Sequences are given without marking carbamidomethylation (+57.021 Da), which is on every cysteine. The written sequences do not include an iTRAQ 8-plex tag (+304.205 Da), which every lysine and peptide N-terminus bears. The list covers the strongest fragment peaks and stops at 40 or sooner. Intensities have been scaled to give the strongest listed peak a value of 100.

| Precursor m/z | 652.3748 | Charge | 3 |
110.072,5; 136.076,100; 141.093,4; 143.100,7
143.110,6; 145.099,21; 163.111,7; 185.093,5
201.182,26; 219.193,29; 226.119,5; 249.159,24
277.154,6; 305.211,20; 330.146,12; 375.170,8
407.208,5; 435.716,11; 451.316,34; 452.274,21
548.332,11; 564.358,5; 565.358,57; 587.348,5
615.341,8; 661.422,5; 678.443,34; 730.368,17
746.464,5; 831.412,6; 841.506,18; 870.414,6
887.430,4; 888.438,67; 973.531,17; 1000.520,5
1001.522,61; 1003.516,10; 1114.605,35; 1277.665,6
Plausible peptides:
1. FYDTGLLYLNK (almost certain)
Mass error: +0.0 ppm; Backbone bonds with an ion: 10 of 10; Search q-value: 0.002; Source protein: Leucine-rich repeat-containing protein 15 (C7M84_002252, A0A3R7QHG7); Order not shown by the fragments: none
Fragment annotation:
136.076 → Imm-Y
249.159 → internal LY-CO
277.154 → internal LY
305.211 → tag ion
451.316 → y1
452.274 → b1
548.332 → y2-NH3
565.358 → y2
587.348 → a2
615.341 → b2
661.422 → y3-NH3
678.443 → y3
730.368 → b3
831.412 → b4
841.506 → y4
888.438 → b5
973.531 → a6
1001.522 → b6
1114.605 → b7
1277.665 → b8

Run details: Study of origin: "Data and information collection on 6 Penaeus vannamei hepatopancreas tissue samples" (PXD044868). Species: Penaeus vannamei. Proteins were subjected to digestion with trypsin. The mass spectrometer was Q Exactive HF.